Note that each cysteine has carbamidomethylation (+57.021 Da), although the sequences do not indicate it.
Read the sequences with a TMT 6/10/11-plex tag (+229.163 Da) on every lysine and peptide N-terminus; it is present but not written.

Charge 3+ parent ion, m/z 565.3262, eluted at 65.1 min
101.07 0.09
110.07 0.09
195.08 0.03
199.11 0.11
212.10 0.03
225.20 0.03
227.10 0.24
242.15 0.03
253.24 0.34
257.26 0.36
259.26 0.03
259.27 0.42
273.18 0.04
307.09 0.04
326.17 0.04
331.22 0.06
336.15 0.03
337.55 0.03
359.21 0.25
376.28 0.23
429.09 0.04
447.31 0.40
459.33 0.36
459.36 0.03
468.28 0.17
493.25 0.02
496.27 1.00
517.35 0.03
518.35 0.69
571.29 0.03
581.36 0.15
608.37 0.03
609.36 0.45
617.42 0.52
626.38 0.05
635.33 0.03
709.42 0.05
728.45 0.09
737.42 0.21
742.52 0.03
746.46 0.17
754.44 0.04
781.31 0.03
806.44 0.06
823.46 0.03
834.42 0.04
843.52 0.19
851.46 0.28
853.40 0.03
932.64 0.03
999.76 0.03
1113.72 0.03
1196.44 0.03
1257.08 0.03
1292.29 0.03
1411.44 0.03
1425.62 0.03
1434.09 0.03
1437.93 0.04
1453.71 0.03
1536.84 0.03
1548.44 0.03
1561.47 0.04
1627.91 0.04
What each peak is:
immonium Q: 101.07
immonium H: 110.07
internal PE-CO: 199.11
internal NP: 212.10
internal PE: 227.10
internal LQ: 242.15
internal PEV: 326.17
a1: 331.22
b1: 359.21
y1: 376.28
y2: 447.31
a2: 468.28
internal HLQN: 493.25
b2: 496.27
y3: 518.35
a3: 581.36
b3: 609.36
y4: 617.42
a4: 709.42
y5-H2O: 728.45
b4: 737.42
y5: 746.46
a5: 823.46
b5-NH3: 834.42
y6: 843.52
b5: 851.46
First choice: EHLQNPEVAAK (confidence 0.99)
PTMs: only the fixed ones | Chemical formula: C69[13C]8H126N18[15N]2O22 | Precursor error: +0.2 ppm | Bond coverage: 10 of 10 | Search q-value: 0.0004 | Protein's organism: Mytilus galloprovincialis | Neutral mass: 1692.957 Da

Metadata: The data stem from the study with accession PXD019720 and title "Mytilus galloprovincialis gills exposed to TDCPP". Material from Mytilus galloprovincialis was analysed. The sample: run type: fraction series; material: gills; mixed conditions: control, solvent control (acetone) and TDCPP 10 µg/L at 7 and 28 days; extract: high pH reversed-phase peptide fraction; fraction: fraction 3. Cleaved with trypsin. Instrument of acquisition: LTQ Orbitrap Elite.